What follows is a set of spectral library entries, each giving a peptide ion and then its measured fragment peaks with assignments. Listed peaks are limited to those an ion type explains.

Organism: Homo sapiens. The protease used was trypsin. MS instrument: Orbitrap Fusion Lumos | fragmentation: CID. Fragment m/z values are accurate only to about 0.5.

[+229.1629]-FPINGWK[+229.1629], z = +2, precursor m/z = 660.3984
349.2, 17.8 = a1+; 376.3, 12.7 = y1+; 377.3, 44.0 = b1+; 472.4, 7.3 = y6++; 474.3, 10.0 = b2+; 559.4, 15.7 = a3+; 587.4, 6.3 = b3+; 619.4, 10.0 = y3+;
651.6, 52.4 = prec-H2O++; 701.4, 5.0 = b4+; 730.5, 4.9 = a5+; 733.5, 15.8 = y4+; 829.6, 4.9 = y5-NH3+; 846.5, 5.7 = y5+; 943.6, 100.0 = y6+
Reliability: almost certain, 99%

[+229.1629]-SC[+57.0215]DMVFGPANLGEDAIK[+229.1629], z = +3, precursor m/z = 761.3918
376.3, 100.0 = y1+; 377.3, 20.5 = y1+ M+1; 489.4, 50.9 = y2+; 545.0, 7.1 = y8++; 560.4, 14.5 = y3+; 657.7, 32.0 = y11++; 675.5, 21.6 = y4+; 676.5, 10.2 = y4+ M+1;
711.3, 40.8 = b11++; 723.4, 8.2 = b4+; 822.4, 45.6 = b5+; 823.4, 21.2 = b5+ M+1; 861.6, 43.1 = y6+; 897.4, 23.3 = b15++; 969.5, 35.3 = b6+; 970.5, 25.0 = b6+ M+1;
1026.5, 18.5 = b7+; 1027.4, 14.2 = b7+ M+1
Reliability: almost certain, 99%

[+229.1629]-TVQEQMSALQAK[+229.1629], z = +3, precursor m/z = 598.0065
288.3, 3.4 = y3++; 344.8, 5.1 = y4++; 376.3, 53.8 = y1+; 377.1, 2.6 = y1+ M+1; 447.4, 48.2 = y2+; 448.4, 1.6 = y2+ M+1; 473.8, 15.7 = b6++; 508.3, 18.4 = b7-H2O++;
517.3, 6.4 = b7++; 543.8, 79.4 = b8-H2O++; 552.8, 21.9 = b8++; 557.4, 2.1 = y3-H2O+; 575.4, 39.0 = y3+; 576.4, 3.1 = y3+ M+1; 609.4, 36.4 = b9++; 664.4, 11.1 = b10-H2O++;
671.6, 2.8 = y4-NH3+; 688.5, 9.3 = y4+; 700.1, 2.0 = b11-H2O++; 709.0, 100.0 = b11++; 759.5, 1.7 = y5+; 815.6, 7.3 = b5+; 846.6, 1.8 = y6+; 946.6, 3.5 = b6+;
1033.6, 2.4 = b7+; 1104.7, 10.6 = b8+; 1217.7, 3.7 = b9+
Reliability: almost certain, 99%